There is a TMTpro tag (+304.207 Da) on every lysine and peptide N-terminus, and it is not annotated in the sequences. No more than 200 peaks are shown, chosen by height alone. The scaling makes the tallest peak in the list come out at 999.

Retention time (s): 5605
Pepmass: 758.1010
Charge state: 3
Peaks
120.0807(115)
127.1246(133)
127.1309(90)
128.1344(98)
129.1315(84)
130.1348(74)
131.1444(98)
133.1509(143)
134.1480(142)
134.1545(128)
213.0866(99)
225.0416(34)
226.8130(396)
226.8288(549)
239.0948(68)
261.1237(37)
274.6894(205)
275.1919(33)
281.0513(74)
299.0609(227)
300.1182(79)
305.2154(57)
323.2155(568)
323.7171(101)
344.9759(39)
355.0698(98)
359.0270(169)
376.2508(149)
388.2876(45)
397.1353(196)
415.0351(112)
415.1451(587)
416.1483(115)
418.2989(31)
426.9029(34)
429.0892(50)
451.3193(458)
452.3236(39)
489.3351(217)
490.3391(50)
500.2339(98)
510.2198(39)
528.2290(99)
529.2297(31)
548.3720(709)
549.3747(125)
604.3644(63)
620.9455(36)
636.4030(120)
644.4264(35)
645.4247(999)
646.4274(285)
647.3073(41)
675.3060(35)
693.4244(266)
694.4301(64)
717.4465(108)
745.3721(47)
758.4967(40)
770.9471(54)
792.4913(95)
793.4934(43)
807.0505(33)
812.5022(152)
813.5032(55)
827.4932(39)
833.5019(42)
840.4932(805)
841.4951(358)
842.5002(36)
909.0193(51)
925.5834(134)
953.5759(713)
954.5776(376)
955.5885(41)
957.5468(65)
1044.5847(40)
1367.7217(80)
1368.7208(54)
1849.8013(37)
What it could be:
1) AIFGFIPDSDLFPPK (prob. 99%)
Modified residues: only the fixed ones | Monoisotopic mass: 2271.2800 Da | Error: +0.5 ppm | Matched intensity: 76% | Bonds covered: 11 of 14 | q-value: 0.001 | Protein: Uncharacterized protein (Bd2680, Q6MJT8) | Protein positions: 112-126 | Taxon: Bdellovibrio bacteriovorus | Order taken from the database: P7-D10
Annotated peaks:
y1 451.3193
y2 548.3720
y2^2+ 274.6894
y3 645.4247
y3^2+ 323.2155
y4 792.4913
b1 376.2508
b2 489.3351
b3 636.4030
b4 693.4244
b5 840.4932
b6 953.5759
b10 1367.7217
a5 812.5022
a6 925.5834
int(PD) 213.0866
int(PDS) 300.1182
int(PDSD) 415.1451
int(PDSDL) 528.2290
F immonium 120.0807
whole tag 305.2154
reporter ion 127.1246
reporter ion 127.1309
reporter ion 128.1344
reporter ion 129.1315
reporter ion 130.1348
reporter ion 131.1444
reporter ion 133.1509
reporter ion 134.1480
reporter ion 134.1545
y2^2+ iso1 275.1919
y3^2+ iso1 323.7171
int(PDSD) iso1 416.1483
y1 iso1 452.3236
b2 iso1 490.3391
int(PDSDL) iso1 529.2297
y2 iso1 549.3747
y3 iso1 646.4274
b4 iso1 694.4301
y4 iso1 793.4934
a5 iso1 813.5032
b5 iso1 841.4951
b5 iso2 842.5002
b6 iso1 954.5776
b6 iso2 955.5885
b10 iso1 1368.7208

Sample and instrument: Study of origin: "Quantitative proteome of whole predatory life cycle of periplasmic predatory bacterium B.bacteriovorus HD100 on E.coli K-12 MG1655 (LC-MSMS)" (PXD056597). The sample was obtained from Bdellovibrio bacteriovorus HD100. Experimental condition: strain: HD100 and K-12 MG1655; material: cell pellet; genotype: wild type; medium: Ca/HEPES buffer. Digestion of the proteins employed trypsin. Spectra from Orbitrap Fusion Lumos.